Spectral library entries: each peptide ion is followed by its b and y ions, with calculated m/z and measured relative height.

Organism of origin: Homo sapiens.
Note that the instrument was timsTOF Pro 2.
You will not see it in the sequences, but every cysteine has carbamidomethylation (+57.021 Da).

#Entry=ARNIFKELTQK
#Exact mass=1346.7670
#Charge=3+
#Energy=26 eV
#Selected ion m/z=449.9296
#Ion m/z | Relative | Annotation
430.243 | 90 | b7++
455.272 | 100 | b4
489.303 | 41 | y4
601.338 | 23 | b10++
602.341 | 42 | b5
618.346 | 34 | y5
730.436 | 56 | b6
746.441 | 40 | y6
859.478 | 54 | b7
893.509 | 37 | y7
$$$$

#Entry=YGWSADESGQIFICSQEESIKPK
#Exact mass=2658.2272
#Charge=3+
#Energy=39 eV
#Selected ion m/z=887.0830
#Ion m/z | Relative | Annotation
244.166 | 15 | y2
372.261 | 38 | y3
407.171 | 48 | b3
494.203 | 76 | b4
572.377 | 43 | y5
603.295 | 40 | y10++
659.837 | 92 | y11++
680.267 | 42 | b6
701.419 | 42 | y6
733.371 | 100 | y12++
809.310 | 55 | b7
830.462 | 50 | y7
896.342 | 46 | b8
925.969 | 18 | y16++
958.520 | 17 | y8
990.491 | 93 | y17++
1045.552 | 37 | y9
1048.004 | 93 | y18++
1083.523 | 83 | y19++
1127.039 | 66 | y20++
1194.506 | 32 | b11
1205.583 | 34 | y10
1220.078 | 48 | y21++
1248.589 | 54 | y22++
1341.575 | 8 | b12
$$$$

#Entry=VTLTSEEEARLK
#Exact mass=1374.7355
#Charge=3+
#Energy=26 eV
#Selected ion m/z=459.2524
#Ion m/z | Relative | Annotation
260.197 | 20 | y2
373.214 | 6 | y6++
416.298 | 24 | y3
437.735 | 28 | y7++
481.251 | 57 | y8++
487.335 | 38 | y4
531.775 | 100 | y9++
588.317 | 88 | y10++
615.322 | 40 | b11++
616.378 | 61 | y5
631.330 | 24 | b6
638.841 | 66 | y11++
745.420 | 62 | y6
874.463 | 55 | y7
961.495 | 71 | y8
1062.543 | 49 | y9
1175.627 | 10 | y10
$$$$

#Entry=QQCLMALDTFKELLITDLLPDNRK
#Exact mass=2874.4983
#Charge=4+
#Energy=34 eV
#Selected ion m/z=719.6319
#Ion m/z | Relative | Annotation
315.172 | 40 | y5++
371.714 | 88 | y6++
417.257 | 40 | y3
530.239 | 22 | b4
532.284 | 26 | y4
536.293 | 41 | y9++
629.337 | 100 | y5
649.377 | 42 | y11++
661.280 | 30 | b5
732.317 | 26 | b6
733.344 | 59 | b12++
742.421 | 29 | y6
846.428 | 44 | b14++
855.505 | 16 | y7
958.546 | 17 | y16++
970.532 | 34 | y8
1011.008 | 40 | b17++
1016.060 | 59 | y17++
1071.579 | 16 | y9
1072.602 | 29 | y18++
1173.641 | 30 | y20++
1208.544 | 23 | b10
1297.747 | 33 | y11
$$$$